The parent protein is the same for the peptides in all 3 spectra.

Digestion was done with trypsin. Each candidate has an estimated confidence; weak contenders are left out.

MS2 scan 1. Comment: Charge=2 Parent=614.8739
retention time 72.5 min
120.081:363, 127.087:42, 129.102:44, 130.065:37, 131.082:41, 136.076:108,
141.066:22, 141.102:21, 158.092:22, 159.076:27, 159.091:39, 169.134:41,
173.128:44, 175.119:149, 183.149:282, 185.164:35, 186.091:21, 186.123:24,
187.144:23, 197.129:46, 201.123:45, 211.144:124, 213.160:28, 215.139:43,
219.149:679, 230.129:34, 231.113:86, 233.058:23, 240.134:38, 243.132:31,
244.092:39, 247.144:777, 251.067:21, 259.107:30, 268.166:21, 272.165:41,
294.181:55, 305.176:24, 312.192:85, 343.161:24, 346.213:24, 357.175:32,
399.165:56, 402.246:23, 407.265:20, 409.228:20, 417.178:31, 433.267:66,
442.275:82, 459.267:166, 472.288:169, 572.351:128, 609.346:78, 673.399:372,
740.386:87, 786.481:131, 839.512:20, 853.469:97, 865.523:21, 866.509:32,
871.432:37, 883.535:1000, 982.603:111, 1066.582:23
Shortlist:
  VFVPLTIGGGIR, 99%
Explained peaks: y1 = 175.119, y4 = 402.246, y5 = 459.267, y6 = 572.351, y7 = 673.399, y8 = 786.481, y9 = 883.535, y9(2+) = 442.275, y10 = 982.603, b2 = 247.144, b3 = 346.213, y1-17 = 158.092, y9-18 = 865.523, y9-18(2+) = 433.267, b9-18 = 866.509, a2 = 219.149, internal VP-28 = 169.134, internal PL-28 = 183.149, internal LT-28 = 187.144, internal VP = 197.129, internal PL = 211.144, internal LT = 215.139, internal PLT-18 = 294.181, internal PLT = 312.192, Imm-F = 120.081
Looks chimeric with: QFGTVLENVIMHPVTR (3+, m/z 614.33): y4 = 472.288, y5 = 609.346, y6 = 740.386, y7 = 853.469, y9 = 1066.582

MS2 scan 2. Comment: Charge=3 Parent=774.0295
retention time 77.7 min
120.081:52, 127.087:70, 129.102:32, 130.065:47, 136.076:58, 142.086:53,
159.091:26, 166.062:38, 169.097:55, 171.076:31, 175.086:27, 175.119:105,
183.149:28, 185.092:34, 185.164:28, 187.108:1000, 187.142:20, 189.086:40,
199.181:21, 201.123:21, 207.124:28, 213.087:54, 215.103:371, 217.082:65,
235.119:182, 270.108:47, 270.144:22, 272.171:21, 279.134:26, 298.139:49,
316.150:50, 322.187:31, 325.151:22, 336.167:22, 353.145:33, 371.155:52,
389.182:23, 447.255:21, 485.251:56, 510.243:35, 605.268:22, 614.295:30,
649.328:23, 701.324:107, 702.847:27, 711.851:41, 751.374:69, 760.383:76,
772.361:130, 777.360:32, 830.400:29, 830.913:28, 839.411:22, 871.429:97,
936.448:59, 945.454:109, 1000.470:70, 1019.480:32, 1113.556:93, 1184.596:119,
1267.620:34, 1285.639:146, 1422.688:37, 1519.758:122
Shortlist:
  DVTDPDGTPHTALEVASEYFR, 99%
Explained peaks: y1 = 175.119, y2 = 322.187, y3 = 485.251, y4 = 614.295, y5 = 701.324, y6 = 772.361, y7 = 871.429, y8 = 1000.470, y9 = 1113.556, y10 = 1184.596, y11 = 1285.639, y12 = 1422.688, y12(2+) = 711.851, y13 = 1519.758, y13(2+) = 760.383, y15(2+) = 839.411, y17(2+) = 945.454, b2 = 215.103, b3 = 316.150, y11-18 = 1267.620, y12-18(2+) = 702.847, y13-18(2+) = 751.374, y17-18(2+) = 936.448, b3-18 = 298.139, a2 = 187.108, internal DP-28 = 185.092, internal TD-28 = 189.086, internal VT = 201.123, internal PH-28 = 207.124, internal DP = 213.087, internal TD = 217.082, internal PH = 235.119, internal PDG = 270.108, internal TPH = 336.167, internal PDGT = 371.155, internal PDGTPH = 605.268, internal PHTALE = 649.328, Imm-F = 120.081, Imm-Y = 136.076

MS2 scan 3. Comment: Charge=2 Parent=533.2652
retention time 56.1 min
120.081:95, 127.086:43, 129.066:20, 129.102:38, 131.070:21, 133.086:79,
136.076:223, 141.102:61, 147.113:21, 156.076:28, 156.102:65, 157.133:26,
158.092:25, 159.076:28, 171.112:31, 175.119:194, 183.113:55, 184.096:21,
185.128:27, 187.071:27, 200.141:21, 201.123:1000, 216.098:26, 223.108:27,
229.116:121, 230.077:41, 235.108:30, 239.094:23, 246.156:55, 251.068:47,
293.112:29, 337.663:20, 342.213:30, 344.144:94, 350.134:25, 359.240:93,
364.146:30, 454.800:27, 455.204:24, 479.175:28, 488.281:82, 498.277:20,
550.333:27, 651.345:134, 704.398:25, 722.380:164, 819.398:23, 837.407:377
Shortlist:
  DIDAYELAR, 99%
Explained peaks: y1 = 175.119, y2 = 246.156, y3 = 359.240, y4 = 488.281, y5 = 651.345, y6 = 722.380, y7 = 837.407, b2 = 229.116, b3 = 344.144, y1-17 = 158.092, y3-17 = 342.213, y7-18 = 819.398, a2 = 201.123, internal LA-28 = 157.133, internal DA-28 = 159.076, internal LA = 185.128, internal DA = 187.071, internal AY = 235.108, internal YE = 293.112, internal DAY = 350.134, internal AYE = 364.146, internal DAYE = 479.175, Imm-Y = 136.076

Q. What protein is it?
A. Imidazole glycerol phosphate synthase hisHF (PTSG_04501, F2U8R3, Salpingoeca rosetta).

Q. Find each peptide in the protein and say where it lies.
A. VFVPLTIGGGIR (322-333), DVTDPDGTPHTALEVASEYFR (334-354), DIDAYELAR (446-454).

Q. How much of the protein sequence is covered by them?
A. Covered residues: 42/549 (8%).